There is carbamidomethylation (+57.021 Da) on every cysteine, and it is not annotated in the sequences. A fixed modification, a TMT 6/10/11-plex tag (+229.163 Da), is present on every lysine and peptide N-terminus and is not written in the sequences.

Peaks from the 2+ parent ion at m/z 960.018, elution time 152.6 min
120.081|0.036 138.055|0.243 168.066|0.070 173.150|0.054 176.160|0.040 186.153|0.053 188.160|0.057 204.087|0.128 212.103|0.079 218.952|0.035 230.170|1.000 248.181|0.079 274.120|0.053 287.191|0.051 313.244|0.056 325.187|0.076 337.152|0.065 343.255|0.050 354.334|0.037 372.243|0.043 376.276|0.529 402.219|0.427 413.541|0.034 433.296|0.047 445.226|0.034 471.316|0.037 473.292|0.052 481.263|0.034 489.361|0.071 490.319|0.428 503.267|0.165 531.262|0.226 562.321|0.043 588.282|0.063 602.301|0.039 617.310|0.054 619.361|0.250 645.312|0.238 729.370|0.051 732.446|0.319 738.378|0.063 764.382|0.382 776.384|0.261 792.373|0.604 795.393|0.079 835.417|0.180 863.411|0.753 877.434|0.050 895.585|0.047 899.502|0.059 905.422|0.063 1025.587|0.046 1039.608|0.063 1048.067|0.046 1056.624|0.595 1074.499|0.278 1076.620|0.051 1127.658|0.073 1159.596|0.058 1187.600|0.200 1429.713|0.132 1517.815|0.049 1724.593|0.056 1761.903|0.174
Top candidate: GDEGGFAPNILENK
How sure: high
Chemical formula: C79[13C]8H137N19[15N]2O27; Backbone bonds with an ion: 11 of 13; From protein: Alpha-enolase (ENO1, P06733); Position in protein: 208-221; Taxon: Homo sapiens; Measured neutral mass: 1918.021 Da; Termini: one end was not made by the enzyme
Fragment annotation: 120.08 immonium F, 212.10 int PN, 230.17 whole tag, 287.19 b1, 325.19 int PNI, 376.28 y1, 402.22 b2, 473.29 y2-17, 490.32 y2, 503.27 a3, 531.26 b3, 588.28 b4, 619.36 y3, 732.45 y4, 764.38 a6, 792.37 b6, 835.42 a7, 863.41 b7, 1039.61 y7-17, 1056.62 y7, 1074.50 b9, 1127.66 y8, 1159.60 a10, 1187.60 b10, 1429.71 b12, 1517.82 y12

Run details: Sample species: Homo sapiens. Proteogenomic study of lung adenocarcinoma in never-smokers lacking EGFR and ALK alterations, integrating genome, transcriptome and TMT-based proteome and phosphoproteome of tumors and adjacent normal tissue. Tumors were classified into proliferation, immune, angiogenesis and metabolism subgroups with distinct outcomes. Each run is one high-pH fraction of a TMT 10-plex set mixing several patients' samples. Enzymatic digestion was performed using trypsin. Instrument: Q Exactive (fragmentation by HCD).